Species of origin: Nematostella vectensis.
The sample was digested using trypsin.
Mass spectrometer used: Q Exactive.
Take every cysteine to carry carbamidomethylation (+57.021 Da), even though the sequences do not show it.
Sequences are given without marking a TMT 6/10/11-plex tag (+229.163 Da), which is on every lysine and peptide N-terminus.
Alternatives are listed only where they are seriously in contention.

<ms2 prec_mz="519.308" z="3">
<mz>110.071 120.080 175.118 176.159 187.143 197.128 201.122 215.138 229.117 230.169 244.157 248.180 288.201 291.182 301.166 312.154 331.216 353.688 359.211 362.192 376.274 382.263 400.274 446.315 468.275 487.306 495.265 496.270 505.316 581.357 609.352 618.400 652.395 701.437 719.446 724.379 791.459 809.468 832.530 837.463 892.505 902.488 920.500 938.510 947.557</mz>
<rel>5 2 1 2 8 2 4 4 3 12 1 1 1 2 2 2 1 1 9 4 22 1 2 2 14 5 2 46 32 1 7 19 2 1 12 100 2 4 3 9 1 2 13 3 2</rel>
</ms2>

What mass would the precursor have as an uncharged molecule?
By the relation M = (m/z − 1.00728) × 3, M is 1554.902 Da.

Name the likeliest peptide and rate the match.
EHIDLTLEK, probability 0.99

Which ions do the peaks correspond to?
immonium H (110.071) | internal-LT-CO (187.143) | internal-LT-H2O (197.128) | internal-ID-CO (201.122) | internal-LT (215.138) | internal-ID (229.117) | intact tag (230.169) | y2-H2O++ (244.157) | a1 (331.216) | b4-H2O++ (353.688) | b1 (359.211) | y1 (376.274) | a2 (468.275) | y2-H2O (487.306) | b2 (496.270) | y2 (505.316) | a3 (581.357) | b3 (609.352) | y3 (618.400) | y4-H2O (701.437) | y4 (719.446) | b4 (724.379) | a5 (809.468) | y5 (832.530) | b5 (837.463) | b6-H2O (920.500) | b6 (938.510) | y6 (947.557)

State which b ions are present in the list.
b1, b2, b3, b4, b5 and b6.